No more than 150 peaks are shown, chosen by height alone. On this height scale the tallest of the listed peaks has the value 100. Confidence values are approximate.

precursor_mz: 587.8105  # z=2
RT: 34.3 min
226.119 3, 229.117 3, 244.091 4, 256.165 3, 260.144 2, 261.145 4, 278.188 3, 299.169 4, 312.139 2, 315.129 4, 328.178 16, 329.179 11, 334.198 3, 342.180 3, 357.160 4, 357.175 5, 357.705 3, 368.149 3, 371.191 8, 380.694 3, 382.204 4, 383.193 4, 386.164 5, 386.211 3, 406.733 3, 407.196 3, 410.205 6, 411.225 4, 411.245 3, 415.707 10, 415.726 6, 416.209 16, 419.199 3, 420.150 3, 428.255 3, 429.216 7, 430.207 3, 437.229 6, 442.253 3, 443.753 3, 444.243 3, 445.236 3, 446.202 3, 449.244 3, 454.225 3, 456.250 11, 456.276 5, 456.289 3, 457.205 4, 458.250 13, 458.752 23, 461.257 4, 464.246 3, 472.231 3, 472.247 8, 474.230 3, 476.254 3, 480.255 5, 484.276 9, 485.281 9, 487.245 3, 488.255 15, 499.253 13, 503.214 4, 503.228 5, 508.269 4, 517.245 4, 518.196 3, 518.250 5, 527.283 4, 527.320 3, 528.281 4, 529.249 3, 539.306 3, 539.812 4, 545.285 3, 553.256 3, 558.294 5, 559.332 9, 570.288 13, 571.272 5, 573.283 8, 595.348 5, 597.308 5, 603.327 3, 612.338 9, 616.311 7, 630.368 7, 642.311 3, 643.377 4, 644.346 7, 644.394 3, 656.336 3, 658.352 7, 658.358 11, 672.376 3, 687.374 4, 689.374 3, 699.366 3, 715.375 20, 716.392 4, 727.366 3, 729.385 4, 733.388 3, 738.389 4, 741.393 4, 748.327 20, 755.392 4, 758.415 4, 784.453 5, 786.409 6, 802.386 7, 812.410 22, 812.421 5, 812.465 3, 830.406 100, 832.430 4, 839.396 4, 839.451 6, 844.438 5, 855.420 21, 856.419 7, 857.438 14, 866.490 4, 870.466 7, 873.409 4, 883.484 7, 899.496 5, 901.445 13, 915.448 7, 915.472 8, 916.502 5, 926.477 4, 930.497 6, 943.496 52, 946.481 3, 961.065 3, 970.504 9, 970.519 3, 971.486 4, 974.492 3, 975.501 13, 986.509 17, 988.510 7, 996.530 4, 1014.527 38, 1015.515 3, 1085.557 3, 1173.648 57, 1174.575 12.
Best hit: MKDLVGADIAAA, confident
Elemental formula: C50H87N13O17S
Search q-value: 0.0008
Peptide ends: one end was not made by the enzyme
Identified fragments: {"830.406": "b8", "943.496": "b9", "1014.527": "b10", "812.410": "b8-H2O", "715.375": "b7", "488.255": "b4", "499.253": "b10-NH3^2+", "570.288": "b5-NH3", "415.707": "b8^2+", "472.247": "b9^2+", "915.472": "y10", "371.191": "internal ADIA", "644.346": "b6", "357.175": "internal GADI", "996.530": "b10-H2O", "244.091": "internal GAD", "687.374": "y8", "926.477": "b9-NH3", "357.160": "b3-H2O", "256.165": "internal IAA", "407.196": "b8-NH3^2+", "1085.557": "b11", "260.144": "b2"}

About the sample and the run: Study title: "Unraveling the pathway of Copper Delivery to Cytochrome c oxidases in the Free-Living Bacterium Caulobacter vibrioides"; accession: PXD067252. Sample species: Caulobacter vibrioides NA1000. Protein digestion was performed with trypsin. For these measurements the instrument was timsTOF Pro.